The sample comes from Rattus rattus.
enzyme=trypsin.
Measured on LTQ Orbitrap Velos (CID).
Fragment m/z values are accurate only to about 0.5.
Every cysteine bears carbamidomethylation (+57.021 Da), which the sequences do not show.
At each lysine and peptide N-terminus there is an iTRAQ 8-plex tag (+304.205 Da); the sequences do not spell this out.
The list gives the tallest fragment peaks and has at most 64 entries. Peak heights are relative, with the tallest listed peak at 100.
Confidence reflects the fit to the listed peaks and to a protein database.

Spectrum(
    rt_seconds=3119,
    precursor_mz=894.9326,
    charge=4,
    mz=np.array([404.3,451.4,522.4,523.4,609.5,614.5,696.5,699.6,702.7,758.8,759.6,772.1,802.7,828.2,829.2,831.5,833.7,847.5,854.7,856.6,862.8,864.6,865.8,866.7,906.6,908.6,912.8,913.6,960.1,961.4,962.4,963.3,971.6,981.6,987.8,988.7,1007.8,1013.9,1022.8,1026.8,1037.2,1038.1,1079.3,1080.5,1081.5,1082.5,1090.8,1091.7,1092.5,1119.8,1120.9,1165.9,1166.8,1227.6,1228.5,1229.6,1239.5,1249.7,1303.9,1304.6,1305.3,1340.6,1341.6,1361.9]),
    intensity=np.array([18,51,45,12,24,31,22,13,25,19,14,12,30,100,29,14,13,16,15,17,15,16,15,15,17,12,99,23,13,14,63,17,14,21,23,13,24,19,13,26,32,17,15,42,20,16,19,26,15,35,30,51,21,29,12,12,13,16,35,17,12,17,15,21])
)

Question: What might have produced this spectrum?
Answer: VADEM(+15.99)DVM(+15.99)LGQEVGYSIRFEDCSSAK [confident, 99%]

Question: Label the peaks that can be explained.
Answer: b12++ at 828.2, y13++ at 912.8, y14++ at 962.4, b18++ at 1165.9, y1+ at 451.4, y2+ at 522.4, b7+ at 1080.5, b20++ at 1303.9, b8++ at 614.5, b8+ at 1227.6, y15++ at 1026.8, y9++ at 702.7, y3+ at 609.5, b15++ at 987.8, y4+ at 696.5, b6+ at 981.6, b7+ isotope at 1081.5, y16++ at 1090.8, b1+ at 404.3, b9+ at 1340.6, y5+ at 856.6, b9+ isotope at 1341.6, y6+ at 971.6, b19++ at 1239.5, b8+ isotope at 1228.5, y2+ isotope at 523.4